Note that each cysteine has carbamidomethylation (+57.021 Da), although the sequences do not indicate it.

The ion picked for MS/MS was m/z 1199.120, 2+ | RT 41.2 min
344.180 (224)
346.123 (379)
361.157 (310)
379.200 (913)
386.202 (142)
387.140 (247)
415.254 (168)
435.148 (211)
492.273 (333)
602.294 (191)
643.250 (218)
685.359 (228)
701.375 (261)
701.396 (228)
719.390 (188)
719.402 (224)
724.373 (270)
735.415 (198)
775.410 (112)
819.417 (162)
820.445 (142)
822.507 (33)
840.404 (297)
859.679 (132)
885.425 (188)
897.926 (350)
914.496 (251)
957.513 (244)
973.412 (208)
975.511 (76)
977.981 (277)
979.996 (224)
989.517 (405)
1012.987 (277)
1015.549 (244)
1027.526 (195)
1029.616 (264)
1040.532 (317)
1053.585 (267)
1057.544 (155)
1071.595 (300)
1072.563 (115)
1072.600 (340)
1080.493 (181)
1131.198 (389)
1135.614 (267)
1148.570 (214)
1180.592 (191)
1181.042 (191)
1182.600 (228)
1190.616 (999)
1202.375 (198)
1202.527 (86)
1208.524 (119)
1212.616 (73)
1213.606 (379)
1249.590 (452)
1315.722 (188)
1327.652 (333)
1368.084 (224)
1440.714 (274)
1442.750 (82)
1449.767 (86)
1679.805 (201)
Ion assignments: 344.180 -> b3 | 346.123 -> int. DTE | 379.200 -> y3 | 701.396 -> b6-H2O | 719.402 -> b6 | 724.373 -> b12 2+ | 820.445 -> b7 | 957.513 -> b8 | 977.981 -> y16 2+ | 1027.526 -> y17 2+ | 1190.616 -> precursor-NH3 2+ | 1212.616 -> y10 | 1327.652 -> y11 | 1440.714 -> y12
Sequence: ETLVYLTHLDYVDTEIIMTK
ID confidence: fairly high
PTMs: none | Chemical formula: C109H173N23O35S | Calculated mass: 2396.2185 Da | Intensity explained: 30% | Bond coverage: 9 of 19 | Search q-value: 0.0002 | Taxon: Mus musculus

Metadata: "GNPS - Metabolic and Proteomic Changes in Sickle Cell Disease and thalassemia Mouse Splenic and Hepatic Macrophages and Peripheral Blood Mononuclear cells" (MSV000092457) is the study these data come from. The specimen is from Mus musculus. Sample conditions: material: spleen macrophages; health: beta-thalassemia; genotype: Hbbth3/+ (heterozygous beta1/beta2 globin deletion). Enzymatic digestion was performed using trypsin. The instrument was timsTOF Pro 2.